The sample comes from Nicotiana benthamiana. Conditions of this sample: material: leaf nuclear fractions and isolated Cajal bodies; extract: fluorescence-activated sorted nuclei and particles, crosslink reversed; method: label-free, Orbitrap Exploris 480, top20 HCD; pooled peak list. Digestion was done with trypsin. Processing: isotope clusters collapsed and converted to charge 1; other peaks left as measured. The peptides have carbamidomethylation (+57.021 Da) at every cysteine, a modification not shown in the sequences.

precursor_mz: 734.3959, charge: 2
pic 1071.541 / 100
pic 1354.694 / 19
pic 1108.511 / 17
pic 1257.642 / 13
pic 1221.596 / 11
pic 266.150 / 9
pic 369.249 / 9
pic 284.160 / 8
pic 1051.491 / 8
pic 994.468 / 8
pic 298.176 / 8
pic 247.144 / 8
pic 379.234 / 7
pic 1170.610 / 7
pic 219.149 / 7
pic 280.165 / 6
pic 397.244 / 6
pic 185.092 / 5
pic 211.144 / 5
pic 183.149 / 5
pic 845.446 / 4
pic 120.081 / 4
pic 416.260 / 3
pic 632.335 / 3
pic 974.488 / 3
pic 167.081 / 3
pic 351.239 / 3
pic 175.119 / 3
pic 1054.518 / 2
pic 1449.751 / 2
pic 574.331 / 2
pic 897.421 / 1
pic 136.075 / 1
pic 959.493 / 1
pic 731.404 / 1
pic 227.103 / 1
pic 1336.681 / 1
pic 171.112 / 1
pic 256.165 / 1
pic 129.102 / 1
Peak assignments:
m/z 175.119: y1
m/z 416.260: y3
m/z 632.335: y5
m/z 731.404: y6
m/z 845.446: y7
m/z 974.488: y8
m/z 1071.541: y9
m/z 1170.610: y10
m/z 1257.642: y11
m/z 1354.694: y12
m/z 211.144: b2
m/z 298.176: b3
m/z 397.244: b4
m/z 1054.518: y9-NH3
m/z 1336.681: y12-H2O
m/z 280.165: b3-H2O
m/z 379.234: b4-H2O
m/z 183.149: a2
m/z 369.249: a4
m/z 167.081: internal-PS-H2O
m/z 185.092: internal-PS
m/z 227.103: internal-PE
m/z 266.150: internal-PSV-H2O
m/z 284.160: internal-PSV
Likeliest peptide: IPSVPENVTDQIR
How sure: 0.99
Calculated mass: 1466.7729 Da; Intensity explained: 76%; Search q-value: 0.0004; Precursor neutral mass: 1466.777 Da; Residues the ladder does not order: T9-D10, Q11-I12